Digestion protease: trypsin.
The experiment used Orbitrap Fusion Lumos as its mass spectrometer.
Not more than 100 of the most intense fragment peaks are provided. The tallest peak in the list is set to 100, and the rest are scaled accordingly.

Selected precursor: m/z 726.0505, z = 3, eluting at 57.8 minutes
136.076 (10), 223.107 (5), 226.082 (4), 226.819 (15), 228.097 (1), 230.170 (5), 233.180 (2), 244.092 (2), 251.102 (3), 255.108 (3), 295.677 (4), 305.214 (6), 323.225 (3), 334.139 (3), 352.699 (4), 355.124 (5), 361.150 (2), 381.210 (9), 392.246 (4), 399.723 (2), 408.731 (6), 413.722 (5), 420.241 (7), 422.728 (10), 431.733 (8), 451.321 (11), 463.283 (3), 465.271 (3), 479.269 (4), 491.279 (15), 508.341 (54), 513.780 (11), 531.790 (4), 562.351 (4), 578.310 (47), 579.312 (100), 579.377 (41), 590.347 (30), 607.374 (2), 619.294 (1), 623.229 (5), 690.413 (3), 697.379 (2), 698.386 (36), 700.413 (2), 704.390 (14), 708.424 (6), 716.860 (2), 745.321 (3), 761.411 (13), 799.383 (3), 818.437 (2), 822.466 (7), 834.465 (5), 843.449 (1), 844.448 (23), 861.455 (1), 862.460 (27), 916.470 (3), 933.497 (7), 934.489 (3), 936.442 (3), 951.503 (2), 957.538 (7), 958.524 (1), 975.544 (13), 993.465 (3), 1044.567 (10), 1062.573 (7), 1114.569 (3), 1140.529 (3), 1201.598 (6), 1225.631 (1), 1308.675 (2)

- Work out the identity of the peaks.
  immonium Y 136.076, internal-SY-CO 223.107, internal-T[Formyl]N-H2O 226.082, internal-T[Formyl]N 244.092, internal-SY 251.102, tag ion 305.214, a1 392.246, b1 420.241, y1 451.321, a2 463.283, b2 491.279, y2 508.341, a3 562.351, y3 579.377, b3 590.347, y4-H2O 690.413, b4 704.390, y4 708.424, b5 761.411, y5 822.466, a6 834.465, b6-H2O 844.448, b6 862.460, y6-H2O 933.497, y6-NH3 934.489, y6 951.503, b7-H2O 957.538, b7-NH3 958.524, b7 975.544, b8-H2O 1044.567, b8 1062.573, y7 1114.569, y8 1201.598, b9 1225.631

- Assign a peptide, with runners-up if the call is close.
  {"[TMTpro]-DAVNGTISYT[Formyl]NEAGK[TMTpro]": "probable, 90%"}

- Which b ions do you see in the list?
  b1, b2, b3, b4, b5, b6, b7, b8 and b9.

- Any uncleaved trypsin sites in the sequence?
  No site was missed.

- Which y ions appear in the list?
  y1, y2, y3, y4, y5, y6, y7 and y8.

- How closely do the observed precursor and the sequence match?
  By calculation the m/z is 726.0508, which means an error of -0.4 ppm.